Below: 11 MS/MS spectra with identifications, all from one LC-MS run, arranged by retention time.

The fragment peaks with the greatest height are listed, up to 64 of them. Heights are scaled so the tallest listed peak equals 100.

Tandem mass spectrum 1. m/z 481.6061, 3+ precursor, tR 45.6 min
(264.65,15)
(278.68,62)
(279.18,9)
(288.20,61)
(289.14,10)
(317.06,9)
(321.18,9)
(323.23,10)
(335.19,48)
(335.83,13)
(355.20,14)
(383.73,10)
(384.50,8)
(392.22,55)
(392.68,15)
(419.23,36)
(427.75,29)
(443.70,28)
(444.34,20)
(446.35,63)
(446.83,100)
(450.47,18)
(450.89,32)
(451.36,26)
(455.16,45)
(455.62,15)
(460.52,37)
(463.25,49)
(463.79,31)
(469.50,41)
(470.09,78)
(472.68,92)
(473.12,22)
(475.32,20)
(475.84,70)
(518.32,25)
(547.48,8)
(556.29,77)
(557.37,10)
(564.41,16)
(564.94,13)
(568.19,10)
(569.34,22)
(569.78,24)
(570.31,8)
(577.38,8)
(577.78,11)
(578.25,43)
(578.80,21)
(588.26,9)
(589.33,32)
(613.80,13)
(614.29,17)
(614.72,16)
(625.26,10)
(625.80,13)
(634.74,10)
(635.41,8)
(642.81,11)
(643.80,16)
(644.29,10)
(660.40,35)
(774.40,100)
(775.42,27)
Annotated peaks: 288.20 y_2; 518.32 y_4; 589.33 y_5; 660.40 y_6; 774.40 y_7; 444.34 y_8++; 419.23 b_1; 556.29 b_2; 278.68 b_2++; 335.19 b_3++; 392.22 b_4++; 427.75 b_5++; 463.25 b_6++; 578.25 b_8++; 634.74 b_9++; 475.84 precursor-H2O+++; 557.37 b_2 13C; 775.42 y_7 13C
Possible identities:
  [TMTpro]-NHLNAATELR [almost certain]
Modified residues: a TMTpro tag on the N-terminus | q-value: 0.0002 | From protein: Malonyl CoA-acyl carrier protein transacylase (KY5_7337, A0A291QLM9) | Protein positions: 3221-3230

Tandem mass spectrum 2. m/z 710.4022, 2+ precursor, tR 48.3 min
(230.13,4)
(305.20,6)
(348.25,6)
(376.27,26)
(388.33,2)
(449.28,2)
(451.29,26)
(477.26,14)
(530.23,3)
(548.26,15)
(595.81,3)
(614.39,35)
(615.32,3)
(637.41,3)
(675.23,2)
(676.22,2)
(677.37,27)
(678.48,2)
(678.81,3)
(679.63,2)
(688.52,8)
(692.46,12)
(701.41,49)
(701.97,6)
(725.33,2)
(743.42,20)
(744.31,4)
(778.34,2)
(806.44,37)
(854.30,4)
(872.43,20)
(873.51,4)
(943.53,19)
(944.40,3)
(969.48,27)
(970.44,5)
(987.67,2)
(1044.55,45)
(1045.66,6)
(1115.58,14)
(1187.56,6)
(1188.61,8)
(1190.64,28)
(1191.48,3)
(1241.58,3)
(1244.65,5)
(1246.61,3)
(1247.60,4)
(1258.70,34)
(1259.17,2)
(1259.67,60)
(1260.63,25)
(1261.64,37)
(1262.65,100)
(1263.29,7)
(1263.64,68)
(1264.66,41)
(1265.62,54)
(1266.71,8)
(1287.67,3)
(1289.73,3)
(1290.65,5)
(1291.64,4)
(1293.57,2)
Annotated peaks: 451.29 y_1; 614.39 y_2; 743.42 y_3; 872.43 y_4; 943.53 y_5; 1044.55 y_6; 376.27 b_1; 477.26 b_2; 548.26 b_3; 677.37 b_4; 806.44 b_5; 969.48 b_6; 725.33 y_3-H2O; 530.23 b_3-H2O; 348.25 a_1; 449.28 a_2; 701.41 precursor-H2O++; 615.32 y_2 13C; 678.48 b_4 13C; 744.31 y_3 13C; 873.51 y_4 13C; 944.40 y_5 13C; 970.44 b_6 13C; 1045.66 y_6 13C
Possible identities:
  [TMTpro]-ATAEEYK[TMTpro] [almost certain]
Modified residues: a TMTpro tag on the N-terminus and a TMTpro tag on K7 | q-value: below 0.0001 | From protein: Cytochrome bc1 complex cytochrome b subunit (KY5_2133c, A0A291Q5Z4) | Protein positions: 529-535

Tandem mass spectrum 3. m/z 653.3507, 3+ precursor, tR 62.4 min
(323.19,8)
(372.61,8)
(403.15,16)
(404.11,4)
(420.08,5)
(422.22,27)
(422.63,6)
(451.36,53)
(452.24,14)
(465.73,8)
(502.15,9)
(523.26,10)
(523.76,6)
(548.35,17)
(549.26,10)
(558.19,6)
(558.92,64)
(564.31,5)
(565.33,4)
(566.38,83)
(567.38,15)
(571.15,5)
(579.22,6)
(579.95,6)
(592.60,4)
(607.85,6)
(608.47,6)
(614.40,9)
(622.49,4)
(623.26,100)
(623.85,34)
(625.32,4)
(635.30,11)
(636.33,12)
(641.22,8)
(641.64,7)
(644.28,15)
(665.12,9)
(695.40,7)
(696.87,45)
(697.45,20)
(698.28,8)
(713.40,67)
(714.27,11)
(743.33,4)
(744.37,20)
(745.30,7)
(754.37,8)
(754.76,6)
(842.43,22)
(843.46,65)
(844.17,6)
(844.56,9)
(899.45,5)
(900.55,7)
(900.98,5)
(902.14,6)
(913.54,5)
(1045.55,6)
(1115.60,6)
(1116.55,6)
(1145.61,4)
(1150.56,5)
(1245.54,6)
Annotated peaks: 451.36 y_1; 566.38 y_2; 713.40 y_3; 842.43 y_4; 913.54 y_5; 1115.60 y_7; 558.19 y_7++; 607.85 y_8++; 420.08 b_1; 744.37 b_4; 843.46 b_5; 465.73 b_6++; 1045.55 b_7; 523.26 b_7++; 558.92 b_8++; 1245.54 b_9; 623.26 b_9++; 696.87 b_10++; 754.37 b_11++; 695.40 y_3-H2O; 614.40 b_9-H2O++; 422.22 b_5++ or y_4++; 548.35 b_2 or y_2-H2O; 452.24 y_1 13C; 567.38 y_2 13C; 714.27 y_3 13C
Possible identities:
  [TMTpro]-DQPVVSDAEFDK[TMTpro] [almost certain]
Modified residues: a TMTpro tag on the N-terminus and a TMTpro tag on K12 | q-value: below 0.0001 | From protein: DNA ligase (ligA, A0A291QFV7) | Protein positions: 35-46

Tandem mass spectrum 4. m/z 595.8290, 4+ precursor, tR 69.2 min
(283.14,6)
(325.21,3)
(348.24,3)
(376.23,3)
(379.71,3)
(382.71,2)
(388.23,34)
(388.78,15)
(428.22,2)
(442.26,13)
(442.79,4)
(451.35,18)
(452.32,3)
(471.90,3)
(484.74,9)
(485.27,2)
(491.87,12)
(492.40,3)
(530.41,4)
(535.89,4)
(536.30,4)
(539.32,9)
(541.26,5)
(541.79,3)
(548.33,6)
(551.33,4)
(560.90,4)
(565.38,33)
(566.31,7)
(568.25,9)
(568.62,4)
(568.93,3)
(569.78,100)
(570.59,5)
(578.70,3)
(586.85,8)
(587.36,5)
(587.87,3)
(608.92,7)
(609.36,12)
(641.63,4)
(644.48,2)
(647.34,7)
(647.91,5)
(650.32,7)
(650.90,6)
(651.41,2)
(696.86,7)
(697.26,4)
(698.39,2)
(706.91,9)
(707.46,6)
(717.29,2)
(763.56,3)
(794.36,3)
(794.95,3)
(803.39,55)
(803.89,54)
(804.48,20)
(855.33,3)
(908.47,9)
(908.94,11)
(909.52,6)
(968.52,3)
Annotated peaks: 451.35 y_1; 565.38 y_2; 388.23 y_4++; 706.91 y_10++; 763.56 y_11++; 855.33 b_5; 968.52 b_6; 484.74 b_6++; 803.39 b_12++; 908.94 b_14++; 452.32 y_1 13C; 566.31 y_2 13C
Possible identities:
  [TMTpro]-GADC[Carbamidomethyl]FLIQSHTAPINK[TMTpro] [almost certain]
Modified residues: a TMTpro tag on the N-terminus, carbamidomethylation on C4 and a TMTpro tag on K16 | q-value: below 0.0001 | From protein: Ribose-phosphate pyrophosphokinase (prs, A0A291QA31) | Protein positions: 58-73

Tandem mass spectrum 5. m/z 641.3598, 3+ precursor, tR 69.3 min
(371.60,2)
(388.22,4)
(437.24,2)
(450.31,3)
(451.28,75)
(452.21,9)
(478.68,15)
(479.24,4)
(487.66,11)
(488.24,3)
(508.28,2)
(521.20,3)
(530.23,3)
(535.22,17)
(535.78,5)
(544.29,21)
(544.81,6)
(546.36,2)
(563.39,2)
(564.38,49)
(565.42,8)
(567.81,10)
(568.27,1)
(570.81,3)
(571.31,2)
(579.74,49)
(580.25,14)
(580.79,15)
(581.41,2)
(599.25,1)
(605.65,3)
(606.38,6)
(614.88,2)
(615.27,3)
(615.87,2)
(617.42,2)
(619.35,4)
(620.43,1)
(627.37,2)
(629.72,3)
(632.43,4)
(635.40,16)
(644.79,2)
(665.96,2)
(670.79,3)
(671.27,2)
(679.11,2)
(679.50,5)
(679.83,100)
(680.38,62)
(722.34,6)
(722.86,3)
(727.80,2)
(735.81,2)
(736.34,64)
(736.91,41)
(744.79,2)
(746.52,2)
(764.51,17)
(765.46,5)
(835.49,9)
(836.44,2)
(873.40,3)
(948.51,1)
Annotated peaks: 451.28 y_1; 564.38 y_2; 635.40 y_3; 764.51 y_4; 835.49 y_5; 619.35 y_9++; 873.40 b_5; 437.24 b_5++; 487.66 b_6++; 544.29 b_7++; 579.74 b_8++; 679.83 b_10++; 736.34 b_11++; 478.68 b_6-H2O++; 535.22 b_7-H2O++; 452.21 y_1 13C; 565.42 y_2 13C; 765.46 y_4 13C; 836.44 y_5 13C
Possible identities:
  [TMTpro]-HQDGMTLAEALK[TMTpro] [almost certain]
Modified residues: a TMTpro tag on the N-terminus and a TMTpro tag on K12 | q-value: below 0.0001 | From protein: Proteasome subunit alpha (prcA, A0A291Q4N4) | Protein positions: 170-181

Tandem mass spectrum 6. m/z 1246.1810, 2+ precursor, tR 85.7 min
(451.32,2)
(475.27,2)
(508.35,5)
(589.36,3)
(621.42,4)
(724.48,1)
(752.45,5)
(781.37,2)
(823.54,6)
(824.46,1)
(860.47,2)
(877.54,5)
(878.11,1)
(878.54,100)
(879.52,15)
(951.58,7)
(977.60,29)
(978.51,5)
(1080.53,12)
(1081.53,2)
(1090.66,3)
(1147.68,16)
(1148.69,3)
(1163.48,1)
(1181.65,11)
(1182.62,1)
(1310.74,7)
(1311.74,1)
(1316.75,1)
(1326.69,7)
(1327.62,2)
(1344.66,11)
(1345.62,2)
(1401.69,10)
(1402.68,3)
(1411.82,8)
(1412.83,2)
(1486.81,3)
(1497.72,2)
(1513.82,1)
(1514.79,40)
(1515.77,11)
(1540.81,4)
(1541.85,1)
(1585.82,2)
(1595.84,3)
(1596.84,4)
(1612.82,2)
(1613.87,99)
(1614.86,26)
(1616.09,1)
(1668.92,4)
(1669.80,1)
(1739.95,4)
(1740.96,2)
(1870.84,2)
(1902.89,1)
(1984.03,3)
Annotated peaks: 451.32 y_1; 508.35 y_2; 621.42 y_3; 781.37 y_4; 878.54 y_5; 977.60 y_6; 1090.66 y_7; 1147.68 y_8; 1310.74 y_9; 1411.82 y_10; 1540.81 y_11; 1668.92 y_12; 1739.95 y_13; 589.36 b_3; 752.45 b_4; 823.54 b_5; 951.58 b_6; 1080.53 b_7; 1181.65 b_8; 1344.66 b_9; 1401.69 b_10; 1514.79 b_11; 1613.87 b_12; 1984.03 b_15; 860.47 y_5-H2O; 1326.69 b_9-H2O; 1595.84 b_12-H2O; 1596.84 b_12-NH3; 1486.81 a_11; 824.46 b_5 13C; 879.52 y_5 13C; 978.51 y_6 13C; 1081.53 b_7 13C; 1148.69 y_8 13C; 1182.62 b_8 13C; 1311.74 y_9 13C; 1345.62 b_9 13C; 1402.68 b_10 13C; 1412.83 y_10 13C; 1515.77 b_11 13C; 1541.85 y_11 13C; 1614.86 b_12 13C; 1669.80 y_12 13C; 1740.96 y_13 13C
Possible identities:
  [TMTpro]-GINYAQETYGIVPC[Carbamidomethyl]LGK[TMTpro] [almost certain]
Modified residues: a TMTpro tag on the N-terminus, carbamidomethylation on C14 and a TMTpro tag on K17 | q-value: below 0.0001 | From protein: Serine protease (KY5_5125, A0A291QFA6) | Protein positions: 253-269

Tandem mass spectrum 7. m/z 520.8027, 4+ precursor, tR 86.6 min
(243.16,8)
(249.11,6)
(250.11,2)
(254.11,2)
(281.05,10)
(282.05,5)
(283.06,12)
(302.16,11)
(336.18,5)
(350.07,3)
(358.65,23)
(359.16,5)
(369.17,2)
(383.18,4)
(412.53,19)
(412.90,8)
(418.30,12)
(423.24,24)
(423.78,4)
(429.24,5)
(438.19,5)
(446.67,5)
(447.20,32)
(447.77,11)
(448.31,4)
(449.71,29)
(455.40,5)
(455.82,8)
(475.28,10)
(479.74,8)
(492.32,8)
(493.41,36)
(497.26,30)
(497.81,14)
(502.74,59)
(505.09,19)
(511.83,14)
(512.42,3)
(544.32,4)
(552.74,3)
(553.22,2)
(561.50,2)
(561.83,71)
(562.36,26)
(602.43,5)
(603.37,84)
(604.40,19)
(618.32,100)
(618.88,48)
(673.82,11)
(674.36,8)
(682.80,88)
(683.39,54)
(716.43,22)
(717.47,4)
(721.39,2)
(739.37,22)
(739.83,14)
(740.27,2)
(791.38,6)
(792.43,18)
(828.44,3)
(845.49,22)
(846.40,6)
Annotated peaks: 447.77 y_7++; 497.26 y_8++; 561.83 y_9++; 618.32 y_10++; 412.90 y_10+++; 682.80 y_11++; 455.82 y_11+++; 739.37 y_12++; 493.41 y_12+++; 418.30 b_1; 475.28 b_2; 603.37 b_3; 716.43 b_4; 845.49 b_5; 544.32 b_7++; 254.11 y_2-H2O; 828.44 b_5-NH3; 447.20 a_2; 604.40 b_3 13C; 717.47 b_4 13C; 846.40 b_5 13C
Possible identities:
  [TMTpro]-LGQIEIEVESHLRPR [almost certain]
Modified residues: a TMTpro tag on the N-terminus | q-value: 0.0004

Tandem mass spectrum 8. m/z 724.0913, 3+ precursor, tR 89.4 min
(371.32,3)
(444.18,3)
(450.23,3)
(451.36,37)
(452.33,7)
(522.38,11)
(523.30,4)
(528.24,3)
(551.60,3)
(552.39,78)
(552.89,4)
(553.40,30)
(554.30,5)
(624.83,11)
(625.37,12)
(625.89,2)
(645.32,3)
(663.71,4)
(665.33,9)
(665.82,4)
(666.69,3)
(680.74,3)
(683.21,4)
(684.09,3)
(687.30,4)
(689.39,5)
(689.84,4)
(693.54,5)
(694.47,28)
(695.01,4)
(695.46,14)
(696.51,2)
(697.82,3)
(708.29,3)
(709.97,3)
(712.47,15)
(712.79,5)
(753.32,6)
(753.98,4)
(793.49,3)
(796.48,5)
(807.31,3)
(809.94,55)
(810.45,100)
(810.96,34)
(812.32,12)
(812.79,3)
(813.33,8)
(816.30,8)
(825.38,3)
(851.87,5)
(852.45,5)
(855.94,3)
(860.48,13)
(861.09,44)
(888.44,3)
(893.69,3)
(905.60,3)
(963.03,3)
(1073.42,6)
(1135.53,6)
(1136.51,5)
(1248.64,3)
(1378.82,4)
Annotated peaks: 451.36 y_1; 552.39 y_2; 665.33 y_3; 793.49 y_4; 694.47 b_3; 1248.64 b_8; 624.83 b_8++; 689.39 b_9++; 810.45 b_11++; 860.48 b_12++; 452.33 y_1 13C
Possible identities:
  [TMTpro]-LYIPTDQLEQITK[TMTpro] [almost certain]
Modified residues: a TMTpro tag on the N-terminus and a TMTpro tag on K13 | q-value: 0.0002 | From protein: Transcription-repair-coupling factor (mfd, A0A291QA05) | Protein positions: 547-559

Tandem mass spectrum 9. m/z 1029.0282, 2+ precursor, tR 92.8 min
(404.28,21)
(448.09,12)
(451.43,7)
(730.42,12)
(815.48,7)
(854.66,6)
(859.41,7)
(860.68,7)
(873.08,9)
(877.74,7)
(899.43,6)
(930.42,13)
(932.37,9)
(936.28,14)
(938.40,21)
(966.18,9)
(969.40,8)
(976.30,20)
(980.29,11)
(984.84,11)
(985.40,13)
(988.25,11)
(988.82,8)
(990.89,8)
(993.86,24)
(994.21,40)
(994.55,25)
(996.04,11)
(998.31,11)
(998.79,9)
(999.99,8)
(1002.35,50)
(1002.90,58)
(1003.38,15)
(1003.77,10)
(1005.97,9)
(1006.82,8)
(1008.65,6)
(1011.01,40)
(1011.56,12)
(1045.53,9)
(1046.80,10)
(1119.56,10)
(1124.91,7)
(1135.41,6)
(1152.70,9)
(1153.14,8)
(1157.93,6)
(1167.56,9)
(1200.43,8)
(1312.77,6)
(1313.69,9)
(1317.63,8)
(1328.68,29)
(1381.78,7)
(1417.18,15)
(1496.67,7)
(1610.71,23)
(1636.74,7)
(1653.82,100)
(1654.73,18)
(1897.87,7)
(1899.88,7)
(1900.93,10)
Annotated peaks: 938.40 y_8; 1200.43 y_10; 1313.69 y_11; 1653.82 y_15; 404.28 b_1; 1119.56 b_8; 1636.74 y_15-NH3; 1654.73 y_15 13C
Possible identities:
  [TMTpro]-VPGGELFDAYAESIER [highly likely]
Modified residues: a TMTpro tag on the N-terminus | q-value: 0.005 | From protein: HTH cro/C1-type domain-containing protein (KY5_2560c, A0A291Q7Q7) | Protein positions: 222-237

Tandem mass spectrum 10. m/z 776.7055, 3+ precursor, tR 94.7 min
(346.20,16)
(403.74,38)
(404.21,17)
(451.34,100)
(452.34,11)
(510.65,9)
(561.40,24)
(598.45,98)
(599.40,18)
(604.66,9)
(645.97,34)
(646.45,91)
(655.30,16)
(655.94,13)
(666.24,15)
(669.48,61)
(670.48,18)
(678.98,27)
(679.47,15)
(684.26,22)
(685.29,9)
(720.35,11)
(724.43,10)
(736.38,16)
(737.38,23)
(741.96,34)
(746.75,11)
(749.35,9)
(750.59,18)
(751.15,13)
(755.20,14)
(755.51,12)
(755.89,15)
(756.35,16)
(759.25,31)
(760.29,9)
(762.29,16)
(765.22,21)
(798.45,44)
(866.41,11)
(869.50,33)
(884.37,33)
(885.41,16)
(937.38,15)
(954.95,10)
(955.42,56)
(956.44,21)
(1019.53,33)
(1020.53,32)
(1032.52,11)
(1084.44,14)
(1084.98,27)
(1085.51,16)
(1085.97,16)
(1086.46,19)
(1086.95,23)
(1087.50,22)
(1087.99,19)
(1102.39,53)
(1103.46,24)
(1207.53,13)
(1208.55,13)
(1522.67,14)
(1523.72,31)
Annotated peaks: 736.38 y_5; 1019.53 y_7; 510.65 y_7++; 1207.53 y_9; 1522.67 y_11; 762.29 y_11++; 346.20 b_3++; 403.74 b_4++; 655.30 b_8++; 646.45 b_8-H2O++; 604.66 y_9++ or b_7++
Possible identities:
  [TMTpro]-RDDDWESTPWWEFVR [highly likely]
Modified residues: a TMTpro tag on the N-terminus | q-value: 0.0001 | From protein: Phytoene desaturase (KY5_7047c, A0A291QKT9) | Protein positions: 209-223

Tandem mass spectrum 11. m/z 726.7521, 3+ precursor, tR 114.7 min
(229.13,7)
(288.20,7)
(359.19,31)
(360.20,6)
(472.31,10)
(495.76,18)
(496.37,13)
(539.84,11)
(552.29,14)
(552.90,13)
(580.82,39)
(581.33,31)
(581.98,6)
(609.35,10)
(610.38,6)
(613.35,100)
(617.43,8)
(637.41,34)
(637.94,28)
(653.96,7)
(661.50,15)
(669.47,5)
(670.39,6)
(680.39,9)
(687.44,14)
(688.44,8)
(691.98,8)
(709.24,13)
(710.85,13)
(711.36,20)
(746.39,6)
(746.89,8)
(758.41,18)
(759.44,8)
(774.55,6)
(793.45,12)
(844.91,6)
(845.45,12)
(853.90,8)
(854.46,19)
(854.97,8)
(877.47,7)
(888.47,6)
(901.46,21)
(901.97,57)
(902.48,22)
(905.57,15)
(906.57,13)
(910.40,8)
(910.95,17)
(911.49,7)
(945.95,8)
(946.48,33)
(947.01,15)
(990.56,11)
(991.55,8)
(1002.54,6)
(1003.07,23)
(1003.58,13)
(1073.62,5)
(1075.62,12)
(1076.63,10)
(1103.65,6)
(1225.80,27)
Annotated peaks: 288.20 y_2; 359.19 y_3; 472.31 y_4; 687.44 y_6; 758.41 y_7; 905.57 y_8; 1075.62 y_10; 680.39 y_13++; 877.47 b_6; 990.56 b_7; 1103.65 b_8; 580.82 b_9++; 637.41 b_10++; 711.36 b_11++; 746.39 b_12++; 854.46 b_14++; 910.95 b_15++; 946.48 b_16++; 1003.07 b_17++; 669.47 y_6-H2O; 670.39 y_6-NH3; 888.47 y_8-NH3; 844.91 b_14-H2O++; 901.46 b_15-H2O++; 360.20 y_3 13C; 688.44 y_6 13C; 759.44 y_7 13C; 991.55 b_7 13C; 1076.63 y_10 13C
Possible identities:
  [TMTpro]-SAELDGLIGLFANTLALR [highly likely]
Modified residues: a TMTpro tag on the N-terminus | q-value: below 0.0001 | From protein: Peptide synthetase (KY5_0234, A0A291Q0Y5) | Protein positions: 311-328

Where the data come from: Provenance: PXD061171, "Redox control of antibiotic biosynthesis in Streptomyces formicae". Source species: Streptomyces formicae. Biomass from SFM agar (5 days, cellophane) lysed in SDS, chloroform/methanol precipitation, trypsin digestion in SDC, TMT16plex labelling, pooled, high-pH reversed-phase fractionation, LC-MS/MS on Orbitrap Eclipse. Conditions of this sample: material: whole-cell biomass; medium: SFM agar; time: 5 days growth. The sample was digested using trypsin. Note that the data were acquired on Orbitrap Eclipse with CID fragmentation. Expect fragment mass errors of up to 0.5 m/z.